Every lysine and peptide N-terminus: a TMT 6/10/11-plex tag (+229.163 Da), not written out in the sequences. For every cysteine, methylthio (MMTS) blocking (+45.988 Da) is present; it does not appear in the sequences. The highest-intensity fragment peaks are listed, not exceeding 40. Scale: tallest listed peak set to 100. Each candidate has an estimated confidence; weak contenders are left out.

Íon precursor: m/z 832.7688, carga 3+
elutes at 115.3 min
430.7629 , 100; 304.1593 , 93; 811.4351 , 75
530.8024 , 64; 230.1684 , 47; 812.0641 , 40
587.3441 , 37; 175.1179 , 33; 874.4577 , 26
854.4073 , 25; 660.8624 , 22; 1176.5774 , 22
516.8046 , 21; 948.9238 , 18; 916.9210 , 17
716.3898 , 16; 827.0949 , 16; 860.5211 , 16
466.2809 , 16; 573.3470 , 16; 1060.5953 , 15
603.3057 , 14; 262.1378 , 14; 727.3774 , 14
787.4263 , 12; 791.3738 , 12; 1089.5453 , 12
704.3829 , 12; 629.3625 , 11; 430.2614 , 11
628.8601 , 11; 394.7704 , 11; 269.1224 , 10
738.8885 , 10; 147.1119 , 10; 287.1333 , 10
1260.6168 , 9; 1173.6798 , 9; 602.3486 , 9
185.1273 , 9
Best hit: KASDAEIM[Oxidation]SSQSALALDER
Match confidence: confident, 99%
Mods: oxidation on M8 | Chemical formula: C98[13C]8H180N26[15N]2O38S | Precursor error: -3.9 ppm | Share of listed intensity explained: 73% | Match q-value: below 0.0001 | From protein: Microtubule-associated protein 1B (Map1b, P15205) | Protein positions: 1469-1487 | Organism: Rattus norvegicus | Neutral mass: 2495.285 Da | Residues the ladder does not order: K1-D4, S10-Q11, A15-D17
Ions assigned: 175.1179 is y1, 185.1273 is internal-AL, 230.1684 is cleaved tag, 287.1333 is y2-NH3, 304.1593 is y2, 430.7629 is b4²⁺, 466.2809 is b5²⁺, 530.8024 is b6²⁺, 587.3441 is b7²⁺, 603.3057 is y5, 660.8624 is b8²⁺, 704.3829 is b9²⁺, 716.3898 is y6, 738.8885 is b10-H2O²⁺, 787.4263 is y7, 811.4351 is parent-CH4SO³⁺, 827.0949 is parent-NH3³⁺, 860.5211 is b4, 874.4577 is y8, 1060.5953 is b6, 1089.5453 is y10, 1173.6798 is b7, 1176.5774 is y11

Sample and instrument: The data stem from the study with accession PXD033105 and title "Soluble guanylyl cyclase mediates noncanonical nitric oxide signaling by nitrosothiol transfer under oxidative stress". Organisms in this study: Mus musculus and Rattus norvegicus. Proteins digested with trypsin, TMT 10-plex labelled, pooled, high-pH RP fractionated; biotinylated (formerly S-nitrosated) peptides enriched by avidin affinity; nano-LC C18 on Orbitrap, data-dependent CID MS/MS. enzyme=trypsin. The data come from Q Exactive HF.